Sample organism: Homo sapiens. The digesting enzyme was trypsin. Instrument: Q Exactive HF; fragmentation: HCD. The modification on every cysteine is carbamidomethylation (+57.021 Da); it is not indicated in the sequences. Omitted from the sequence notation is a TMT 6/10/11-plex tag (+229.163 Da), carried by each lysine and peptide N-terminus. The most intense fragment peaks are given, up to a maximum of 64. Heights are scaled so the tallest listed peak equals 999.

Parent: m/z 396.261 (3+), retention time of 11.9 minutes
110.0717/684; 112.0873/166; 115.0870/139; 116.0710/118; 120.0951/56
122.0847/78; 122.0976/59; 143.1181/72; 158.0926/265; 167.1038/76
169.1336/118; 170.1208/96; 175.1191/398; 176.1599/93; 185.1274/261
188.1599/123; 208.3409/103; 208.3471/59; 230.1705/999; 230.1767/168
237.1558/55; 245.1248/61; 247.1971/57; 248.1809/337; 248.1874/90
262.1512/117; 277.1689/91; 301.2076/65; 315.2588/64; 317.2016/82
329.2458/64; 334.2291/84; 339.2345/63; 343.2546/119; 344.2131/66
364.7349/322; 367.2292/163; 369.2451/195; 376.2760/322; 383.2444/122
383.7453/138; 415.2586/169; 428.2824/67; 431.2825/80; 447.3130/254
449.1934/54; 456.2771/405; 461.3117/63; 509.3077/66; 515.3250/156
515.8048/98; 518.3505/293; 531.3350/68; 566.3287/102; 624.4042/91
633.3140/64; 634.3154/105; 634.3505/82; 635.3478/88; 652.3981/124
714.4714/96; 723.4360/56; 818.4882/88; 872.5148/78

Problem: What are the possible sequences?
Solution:
- SRPVAAK (98%)

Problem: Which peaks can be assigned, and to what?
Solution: 376.2760 y1, 447.3130 y2, 518.3505 y3, 714.4714 y5, 317.2016 b1, 237.1558 b2^2, 456.2771 b2-17, 277.1689 b3-17^2, 652.3981 b4-17, 723.4360 b5-17, 112.0873 immonium R-17, 230.1705 tag ion

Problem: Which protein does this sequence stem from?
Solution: IQ calmodulin-binding motif-containing protein 1 (IQCB1, Q15051), residues 542 to 548.

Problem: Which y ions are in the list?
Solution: y1, y2, y3 and y5.

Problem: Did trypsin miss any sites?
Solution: Zero.

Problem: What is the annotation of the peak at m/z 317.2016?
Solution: m/z 317.2016: b1, the first residue (S), charge 1+.